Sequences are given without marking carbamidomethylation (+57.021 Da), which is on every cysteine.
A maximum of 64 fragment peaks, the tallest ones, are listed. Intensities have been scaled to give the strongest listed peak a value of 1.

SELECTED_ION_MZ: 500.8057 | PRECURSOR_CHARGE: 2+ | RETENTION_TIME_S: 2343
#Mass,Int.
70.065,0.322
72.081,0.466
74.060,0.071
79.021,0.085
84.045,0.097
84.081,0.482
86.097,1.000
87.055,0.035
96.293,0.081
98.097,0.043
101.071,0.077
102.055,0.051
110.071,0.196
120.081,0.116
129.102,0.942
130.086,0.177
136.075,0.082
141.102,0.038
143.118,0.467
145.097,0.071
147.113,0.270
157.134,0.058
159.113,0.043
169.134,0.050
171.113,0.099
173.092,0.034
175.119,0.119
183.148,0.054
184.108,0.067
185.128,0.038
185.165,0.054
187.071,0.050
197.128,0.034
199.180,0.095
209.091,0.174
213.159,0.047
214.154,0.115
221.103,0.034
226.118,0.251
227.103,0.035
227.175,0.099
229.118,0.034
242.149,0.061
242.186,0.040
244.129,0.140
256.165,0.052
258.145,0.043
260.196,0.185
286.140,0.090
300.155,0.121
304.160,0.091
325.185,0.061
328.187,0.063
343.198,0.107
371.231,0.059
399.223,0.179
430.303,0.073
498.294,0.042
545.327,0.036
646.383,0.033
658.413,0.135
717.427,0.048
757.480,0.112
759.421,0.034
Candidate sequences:
#1 DKVLDAVLK (almost certain)
Monoisotopic mass: 999.5964 Da
Share of listed intensity explained: 58%
Bond coverage: 6 of 8
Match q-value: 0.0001
Protein: Maltodextrin phosphorylase (malP, P00490)
Position in protein: 701-709
Taxon: Escherichia coli
Observed mass: 999.597 Da
Residues the ladder does not order: D1-K2, A6-V7
Assignments: 147.113 -> y1, 260.196 -> y2, 430.303 -> y4, 545.327 -> y5, 658.413 -> y6, 757.480 -> y7, 244.129 -> b2, 343.198 -> b3, 129.102 -> y1-H2O, 130.086 -> y1-NH3, 242.186 -> y2-H2O, 226.118 -> b2-H2O, 227.103 -> b2-NH3, 325.185 -> b3-H2O, 286.140 -> DAV internal, 300.155 -> LDA internal, 328.187 -> VLD internal, 399.223 -> VLDA internal, 72.081 -> immonium V, 84.081 -> immonium K-NH3, 86.097 -> immonium L/I

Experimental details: Sample from Escherichia coli. Protease: trypsin. Instrument used: Q Exactive. Fragmentation used: HCD.